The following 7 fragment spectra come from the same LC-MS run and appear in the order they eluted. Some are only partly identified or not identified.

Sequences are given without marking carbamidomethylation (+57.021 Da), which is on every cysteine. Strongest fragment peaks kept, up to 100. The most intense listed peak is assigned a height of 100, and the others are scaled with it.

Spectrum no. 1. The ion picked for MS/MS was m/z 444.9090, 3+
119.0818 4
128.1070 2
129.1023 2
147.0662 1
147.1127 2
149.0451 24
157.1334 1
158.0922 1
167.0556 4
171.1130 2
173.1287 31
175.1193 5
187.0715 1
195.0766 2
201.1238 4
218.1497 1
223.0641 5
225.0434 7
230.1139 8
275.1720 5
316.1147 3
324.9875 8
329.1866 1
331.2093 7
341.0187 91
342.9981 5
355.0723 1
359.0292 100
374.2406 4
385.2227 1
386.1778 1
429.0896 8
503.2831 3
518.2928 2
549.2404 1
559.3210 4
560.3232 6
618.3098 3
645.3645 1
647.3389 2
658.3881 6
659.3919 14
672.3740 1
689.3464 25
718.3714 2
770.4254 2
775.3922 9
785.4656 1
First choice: GAM[+15.9949]TGLLARPNSK as its M+1 isotope
Conf.: tentative, 45%
Other possibilities: another sequence or form (tentative, 55%)
Fragment assignments: {"y1 +K": 147.1127, "y6": 672.3740, "y7 +L": 785.4656, "y1-H2O": 129.1023}

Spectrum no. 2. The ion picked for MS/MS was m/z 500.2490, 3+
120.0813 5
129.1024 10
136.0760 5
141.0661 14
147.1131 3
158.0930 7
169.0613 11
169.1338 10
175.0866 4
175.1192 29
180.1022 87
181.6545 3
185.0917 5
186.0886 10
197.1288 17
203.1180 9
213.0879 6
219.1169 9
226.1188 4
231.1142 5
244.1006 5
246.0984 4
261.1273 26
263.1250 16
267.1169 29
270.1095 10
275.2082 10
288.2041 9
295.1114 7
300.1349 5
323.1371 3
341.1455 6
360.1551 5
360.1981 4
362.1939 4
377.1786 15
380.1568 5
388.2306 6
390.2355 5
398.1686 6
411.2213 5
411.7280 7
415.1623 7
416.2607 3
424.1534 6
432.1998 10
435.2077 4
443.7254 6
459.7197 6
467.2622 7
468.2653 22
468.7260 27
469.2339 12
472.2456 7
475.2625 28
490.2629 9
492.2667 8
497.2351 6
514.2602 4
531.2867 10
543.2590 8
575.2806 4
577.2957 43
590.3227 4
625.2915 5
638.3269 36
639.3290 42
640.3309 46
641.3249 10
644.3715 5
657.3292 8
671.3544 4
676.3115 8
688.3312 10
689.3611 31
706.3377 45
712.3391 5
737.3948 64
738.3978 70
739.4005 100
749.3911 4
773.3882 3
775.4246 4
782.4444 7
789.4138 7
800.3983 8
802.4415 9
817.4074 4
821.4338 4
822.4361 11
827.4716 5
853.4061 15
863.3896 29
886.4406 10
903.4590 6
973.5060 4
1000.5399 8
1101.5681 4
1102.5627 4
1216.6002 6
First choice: ANPDGAGVQPW[+15.9949]DKK
Conf.: tentative, 40%
Other possibilities: another sequence or form (tentative, 60%)
Fragment assignments: {"y1 +K": 147.1131, "y2 +K": 275.2082, "y3 +D": 390.2355, "y5 +PW[+15.9949]": 689.3611, "y8 +GVQ": 973.5060, "y10 +GA": 1101.5681, "y11 +D": 1216.6002, "y12^2+ +P": 657.3292, "b2 +AN": 186.0886, "b4 +PD": 398.1686, "y1-H2O": 129.1024, "y4-NH3": 575.2806, "y5-H2O": 671.3544, "y6-NH3": 800.3983, "y9-NH3^2+": 514.2602, "b2-NH3": 169.0613, "b4-H2O": 380.1568, "a2": 158.0930, "y10 M+1": 1102.5627}

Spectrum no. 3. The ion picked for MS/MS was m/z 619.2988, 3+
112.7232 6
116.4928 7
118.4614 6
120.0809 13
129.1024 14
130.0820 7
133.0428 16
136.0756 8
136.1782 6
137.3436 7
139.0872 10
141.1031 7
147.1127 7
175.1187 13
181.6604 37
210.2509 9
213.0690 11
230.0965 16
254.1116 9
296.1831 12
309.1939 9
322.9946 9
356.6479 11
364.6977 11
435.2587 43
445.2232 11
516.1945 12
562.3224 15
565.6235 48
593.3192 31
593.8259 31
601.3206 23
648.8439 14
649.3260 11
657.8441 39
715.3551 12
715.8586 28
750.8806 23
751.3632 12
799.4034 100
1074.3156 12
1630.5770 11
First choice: CPPADEPVTNLSGGERR as its M+1 isotope
Conf.: good, 90%
Elemental formula: C75H123N25O28S
Calculated mass: 1853.8690 Da
Bond coverage: 7 of 16
Fragment assignments: {"y1 +R": 175.1187, "y11^2+": 593.3192, "y12^2+ +E": 657.8441, "y13^2+ +D": 715.3551, "y14^2+ +A": 750.8806, "y15^2+ +P": 799.4034, "y16^3+ +P": 565.6235, "y12-H2O^2+": 648.8439, "y12-NH3^2+": 649.3260, "a1": 133.0428, "a2": 230.0965, "y11^2+ M+1": 593.8259, "y13^2+ M+1": 715.8586}

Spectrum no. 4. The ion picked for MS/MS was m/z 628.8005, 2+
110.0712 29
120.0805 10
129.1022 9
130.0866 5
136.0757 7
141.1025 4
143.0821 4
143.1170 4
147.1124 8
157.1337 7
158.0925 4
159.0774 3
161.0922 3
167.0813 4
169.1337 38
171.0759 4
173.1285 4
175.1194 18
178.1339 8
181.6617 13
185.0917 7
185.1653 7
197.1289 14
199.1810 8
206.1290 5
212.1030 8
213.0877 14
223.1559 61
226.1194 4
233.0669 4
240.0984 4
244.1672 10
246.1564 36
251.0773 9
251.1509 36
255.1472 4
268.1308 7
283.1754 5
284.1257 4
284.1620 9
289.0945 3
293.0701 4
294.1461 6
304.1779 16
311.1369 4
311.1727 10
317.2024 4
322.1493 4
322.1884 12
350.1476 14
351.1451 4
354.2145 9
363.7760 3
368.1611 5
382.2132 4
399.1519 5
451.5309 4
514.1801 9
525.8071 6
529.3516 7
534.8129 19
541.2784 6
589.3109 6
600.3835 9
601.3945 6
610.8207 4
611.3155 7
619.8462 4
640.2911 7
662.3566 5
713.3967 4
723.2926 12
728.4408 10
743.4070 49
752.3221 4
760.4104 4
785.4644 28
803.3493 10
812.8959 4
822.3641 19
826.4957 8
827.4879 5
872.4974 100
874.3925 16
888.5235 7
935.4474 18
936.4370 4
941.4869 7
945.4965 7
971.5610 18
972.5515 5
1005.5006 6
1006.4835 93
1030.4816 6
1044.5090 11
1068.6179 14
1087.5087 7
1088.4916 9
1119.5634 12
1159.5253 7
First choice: APGGVAYACSFR as its M+1 isotope
Conf.: fair, 80%
Other possibilities: another sequence or form (speculative, 20%)
Fragment assignments: {"y1 +R": 175.1194, "y2 +F": 322.1884, "y5 +ACS": 640.2911, "y6 +Y": 803.3493, "y7 +A": 874.3925, "y9 +GV": 1030.4816, "y10 +G": 1087.5087, "b3 +APG": 226.1194, "b5 +GV": 382.2132, "y1-NH3": 158.0925, "y2-H2O": 304.1779, "a2": 141.1025, "a5": 354.2145, "imm F": 120.0805, "imm Y": 136.0757}

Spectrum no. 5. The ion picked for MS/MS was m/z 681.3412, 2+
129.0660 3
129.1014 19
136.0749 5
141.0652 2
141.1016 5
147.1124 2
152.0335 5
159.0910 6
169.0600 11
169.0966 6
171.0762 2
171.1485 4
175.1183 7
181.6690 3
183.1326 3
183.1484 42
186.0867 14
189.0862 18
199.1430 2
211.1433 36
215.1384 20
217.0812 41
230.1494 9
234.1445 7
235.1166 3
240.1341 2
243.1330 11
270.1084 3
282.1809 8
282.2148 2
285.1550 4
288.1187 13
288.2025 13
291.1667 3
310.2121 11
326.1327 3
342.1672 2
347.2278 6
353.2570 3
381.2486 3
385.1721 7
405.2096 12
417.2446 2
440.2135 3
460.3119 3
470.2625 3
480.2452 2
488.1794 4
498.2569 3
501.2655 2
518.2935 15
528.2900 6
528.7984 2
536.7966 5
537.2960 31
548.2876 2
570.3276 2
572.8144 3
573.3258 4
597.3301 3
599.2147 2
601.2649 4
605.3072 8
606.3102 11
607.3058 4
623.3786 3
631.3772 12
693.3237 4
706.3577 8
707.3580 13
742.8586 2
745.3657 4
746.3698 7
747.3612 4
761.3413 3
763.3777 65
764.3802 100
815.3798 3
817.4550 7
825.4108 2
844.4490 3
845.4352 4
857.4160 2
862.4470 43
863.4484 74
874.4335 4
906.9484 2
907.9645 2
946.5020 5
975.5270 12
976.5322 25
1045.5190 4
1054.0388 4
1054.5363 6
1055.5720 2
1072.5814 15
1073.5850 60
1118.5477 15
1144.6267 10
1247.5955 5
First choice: LEGDEWIINGSK as its M+1 isotope
Conf.: good, 90%
Elemental formula: C60H93N15O21
Calculated mass: 1359.6670 Da
Bond coverage: 10 of 11
Fragment assignments: {"y1 +K": 147.1124, "y2 +S": 234.1445, "y3 +G": 291.1667, "y4 +N": 405.2096, "y5 +I": 518.2935, "y6 +I": 631.3772, "y7 +W": 817.4550, "y8 +E": 946.5020, "y10 +GD": 1118.5477, "y11 +E": 1247.5955, "b2 +LE": 243.1330, "y1-H2O": 129.1014, "y5-NH3": 501.2655, "a2": 215.1384, "imm W": 159.0910}

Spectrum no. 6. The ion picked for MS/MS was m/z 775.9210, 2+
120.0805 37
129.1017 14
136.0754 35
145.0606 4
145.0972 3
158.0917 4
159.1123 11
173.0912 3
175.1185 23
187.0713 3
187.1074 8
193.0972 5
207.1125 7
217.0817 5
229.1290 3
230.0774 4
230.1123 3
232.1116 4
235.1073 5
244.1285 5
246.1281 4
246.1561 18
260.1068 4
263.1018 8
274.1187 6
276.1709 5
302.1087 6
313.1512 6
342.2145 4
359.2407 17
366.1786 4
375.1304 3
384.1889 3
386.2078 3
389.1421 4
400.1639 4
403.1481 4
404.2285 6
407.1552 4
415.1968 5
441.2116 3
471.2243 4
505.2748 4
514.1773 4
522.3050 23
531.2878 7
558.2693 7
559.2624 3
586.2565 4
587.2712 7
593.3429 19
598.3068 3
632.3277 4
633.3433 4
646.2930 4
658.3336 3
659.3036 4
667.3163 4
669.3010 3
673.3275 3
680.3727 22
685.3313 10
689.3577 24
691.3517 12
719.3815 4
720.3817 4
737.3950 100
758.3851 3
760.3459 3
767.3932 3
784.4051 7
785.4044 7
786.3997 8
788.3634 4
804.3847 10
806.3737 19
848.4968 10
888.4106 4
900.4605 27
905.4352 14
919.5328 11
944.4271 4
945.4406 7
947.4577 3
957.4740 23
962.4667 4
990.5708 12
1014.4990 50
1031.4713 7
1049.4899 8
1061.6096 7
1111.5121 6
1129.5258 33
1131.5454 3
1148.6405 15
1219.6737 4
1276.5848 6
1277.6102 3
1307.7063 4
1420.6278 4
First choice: TAASASAAAAGVVLYAR as its M+1 isotope
Conf.: good, 95%
Elemental formula: C67H112N20O22
Calculated mass: 1548.8260 Da
Bond coverage: 11 of 16
Fragment assignments: {"y1 +R": 175.1185, "y2 +A": 246.1561, "y4 +LY": 522.3050, "y8": 848.4968, "y9 +A": 919.5328, "y10 +A": 990.5708, "y11 +A": 1061.6096, "y12 +S": 1148.6405, "y13 +A": 1219.6737, "b2 +TA": 173.0912, "b3 +A": 244.1285, "y1-NH3": 158.0917, "y2-NH3": 229.1290, "y4-NH3": 505.2748, "y15-H2O^2+": 680.3727, "b4-H2O": 313.1512, "b5-H2O": 384.1889, "a2": 145.0972, "int AAS": 230.1123, "imm Y": 136.0754}

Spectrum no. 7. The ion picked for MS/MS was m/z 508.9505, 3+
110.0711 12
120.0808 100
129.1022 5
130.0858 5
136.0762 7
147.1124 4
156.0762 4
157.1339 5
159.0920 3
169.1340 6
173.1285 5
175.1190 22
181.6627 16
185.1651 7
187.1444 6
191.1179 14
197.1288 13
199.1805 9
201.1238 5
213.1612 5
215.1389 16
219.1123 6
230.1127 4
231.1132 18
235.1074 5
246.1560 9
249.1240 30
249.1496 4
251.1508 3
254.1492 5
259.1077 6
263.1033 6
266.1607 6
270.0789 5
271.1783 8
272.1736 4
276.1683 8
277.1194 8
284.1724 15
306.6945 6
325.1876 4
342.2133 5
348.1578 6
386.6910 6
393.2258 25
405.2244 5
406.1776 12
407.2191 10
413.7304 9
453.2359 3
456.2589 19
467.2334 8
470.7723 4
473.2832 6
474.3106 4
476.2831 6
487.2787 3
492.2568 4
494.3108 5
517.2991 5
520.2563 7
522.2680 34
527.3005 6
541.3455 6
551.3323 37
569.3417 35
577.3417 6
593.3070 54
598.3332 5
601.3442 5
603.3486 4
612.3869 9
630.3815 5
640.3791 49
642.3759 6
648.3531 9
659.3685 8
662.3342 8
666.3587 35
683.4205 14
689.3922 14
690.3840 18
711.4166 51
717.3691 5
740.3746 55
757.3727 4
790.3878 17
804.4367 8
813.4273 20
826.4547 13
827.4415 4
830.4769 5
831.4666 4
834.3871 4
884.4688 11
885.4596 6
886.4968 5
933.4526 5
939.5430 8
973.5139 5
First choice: ARDLLAAFDGPLHK as its M+1 isotope
Conf.: firm, 99%
Elemental formula: C69H110N20O19
Calculated mass: 1522.8256 Da
Bond coverage: 9 of 13
Fragment assignments: {"y1 +K": 147.1124, "y2 +H": 284.1724, "y4 +PL": 494.3108, "y5 +G": 551.3323, "y5^2+": 276.1683, "y6 +D": 666.3587, "y7 +F": 813.4273, "y7^2+": 407.2191, "y8 +A": 884.4688, "b4": 456.2589, "b5 +L": 569.3417, "b6 +A": 640.3791, "b7 +A": 711.4166, "b9 +FD": 973.5139, "y1-H2O": 129.1022, "y1-NH3": 130.0858, "y2-H2O": 266.1607, "y6-H2O": 648.3531, "a5": 541.3455, "a6": 612.3869, "a7": 683.4205, "int GPLH": 405.2244, "imm H": 110.0711, "imm F": 120.0808}

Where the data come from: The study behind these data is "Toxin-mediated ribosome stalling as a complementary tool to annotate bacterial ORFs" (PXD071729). Organism(s): Mycobacterium tuberculosis H37Rv. The protein sample was treated with trypsin for digestion. MS instrument: Orbitrap Eclipse.